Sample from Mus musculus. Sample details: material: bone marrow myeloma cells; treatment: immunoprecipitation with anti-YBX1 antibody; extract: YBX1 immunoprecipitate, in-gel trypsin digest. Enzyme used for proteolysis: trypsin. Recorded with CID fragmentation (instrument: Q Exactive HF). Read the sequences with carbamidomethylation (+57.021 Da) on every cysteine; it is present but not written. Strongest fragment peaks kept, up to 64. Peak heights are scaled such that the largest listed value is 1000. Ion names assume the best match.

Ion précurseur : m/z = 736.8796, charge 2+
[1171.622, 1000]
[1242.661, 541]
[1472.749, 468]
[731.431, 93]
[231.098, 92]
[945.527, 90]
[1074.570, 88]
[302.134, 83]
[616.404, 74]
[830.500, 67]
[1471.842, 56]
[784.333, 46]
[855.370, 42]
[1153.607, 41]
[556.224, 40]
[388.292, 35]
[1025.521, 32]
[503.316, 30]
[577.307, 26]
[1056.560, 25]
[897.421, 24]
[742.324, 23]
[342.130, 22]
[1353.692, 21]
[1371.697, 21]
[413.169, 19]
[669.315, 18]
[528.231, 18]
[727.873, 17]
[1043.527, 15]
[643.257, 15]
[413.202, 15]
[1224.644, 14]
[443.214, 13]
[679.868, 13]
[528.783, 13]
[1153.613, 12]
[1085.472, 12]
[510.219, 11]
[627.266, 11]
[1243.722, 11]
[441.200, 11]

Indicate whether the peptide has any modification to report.
No modifications to list.

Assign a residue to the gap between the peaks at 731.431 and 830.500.
Between the peaks lies a gap of 99.069, matching valine (V), for which the residue mass is 99.068.

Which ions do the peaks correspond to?
y3+ = 388.292 | y4+ = 503.316 | y5+ = 616.404 | y6+ = 731.431 | y7+ = 830.500 | y8+ = 945.527 | y9+ = 1074.570 | y10+ = 1171.622 | y11+ = 1242.661 | y12+ = 1371.697 | b2+ = 231.098 | b3+ = 302.134 | b5+ = 528.231 | b6+ = 643.257 | b7+ = 742.324 | b10+ = 1085.472 | y9-H2O+ = 1056.560 | y9-H2O++ = 528.783 | y10-H2O+ = 1153.607 | y10-H2O++ = 577.307 | y11-H2O+ = 1224.644 | y12-H2O+ = 1353.692 | b5-H2O+ = 510.219 | parent-H2O++ = 727.873 | parent+ = 1472.749 | int PED = 342.130 | int APED = 413.169 | int PEDV = 441.200 | int DVDL = 443.214 | int PEDVD = 556.224 | int PEDVDL = 669.315

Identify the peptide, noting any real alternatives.
- TEAPEDVDLDLKK	99%